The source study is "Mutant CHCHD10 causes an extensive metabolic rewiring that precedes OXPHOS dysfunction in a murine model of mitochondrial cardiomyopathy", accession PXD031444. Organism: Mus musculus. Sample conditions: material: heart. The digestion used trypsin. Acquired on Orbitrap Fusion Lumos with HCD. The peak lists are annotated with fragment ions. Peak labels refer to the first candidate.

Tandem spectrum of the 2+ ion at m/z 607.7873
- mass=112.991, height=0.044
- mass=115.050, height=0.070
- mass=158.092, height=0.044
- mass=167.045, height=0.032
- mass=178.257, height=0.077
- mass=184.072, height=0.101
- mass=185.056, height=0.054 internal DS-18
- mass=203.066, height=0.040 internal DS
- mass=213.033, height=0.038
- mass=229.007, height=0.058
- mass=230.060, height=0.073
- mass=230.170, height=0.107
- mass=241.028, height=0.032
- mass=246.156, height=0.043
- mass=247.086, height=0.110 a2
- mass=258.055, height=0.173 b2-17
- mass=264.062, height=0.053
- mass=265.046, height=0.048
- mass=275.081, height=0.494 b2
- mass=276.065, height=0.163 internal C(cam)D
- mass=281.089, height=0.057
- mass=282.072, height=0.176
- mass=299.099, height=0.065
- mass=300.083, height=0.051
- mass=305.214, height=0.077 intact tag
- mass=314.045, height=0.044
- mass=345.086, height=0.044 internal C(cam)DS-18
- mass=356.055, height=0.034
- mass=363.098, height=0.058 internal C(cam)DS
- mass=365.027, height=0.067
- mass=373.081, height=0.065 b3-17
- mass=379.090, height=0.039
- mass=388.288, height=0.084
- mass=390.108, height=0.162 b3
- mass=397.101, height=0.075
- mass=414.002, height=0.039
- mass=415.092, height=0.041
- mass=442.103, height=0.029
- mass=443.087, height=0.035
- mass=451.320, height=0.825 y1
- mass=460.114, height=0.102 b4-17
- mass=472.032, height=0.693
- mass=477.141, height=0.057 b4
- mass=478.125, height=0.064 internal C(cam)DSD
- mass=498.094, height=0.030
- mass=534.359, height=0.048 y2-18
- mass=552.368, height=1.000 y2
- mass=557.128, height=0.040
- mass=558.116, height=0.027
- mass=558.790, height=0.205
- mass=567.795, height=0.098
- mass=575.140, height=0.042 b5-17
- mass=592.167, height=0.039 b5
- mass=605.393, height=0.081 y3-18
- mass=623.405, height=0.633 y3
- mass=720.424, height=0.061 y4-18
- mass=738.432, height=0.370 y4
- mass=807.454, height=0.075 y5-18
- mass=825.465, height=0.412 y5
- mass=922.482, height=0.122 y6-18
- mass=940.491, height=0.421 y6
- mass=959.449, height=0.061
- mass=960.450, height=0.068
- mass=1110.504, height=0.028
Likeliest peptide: NC(cam)DSDATK(tmtpro) (very strong, 99%)
Modified residues: carbamidomethylation on C2 and a TMTpro tag on K8
Calculated mass: 1213.5570 Da
Share of listed intensity explained: 67%
Protein: Tryptophan--tRNA ligase, cytoplasmic (Wars1, P32921)
Location: 76-83
Organism: Mus musculus
Observed mass: 1213.560 Da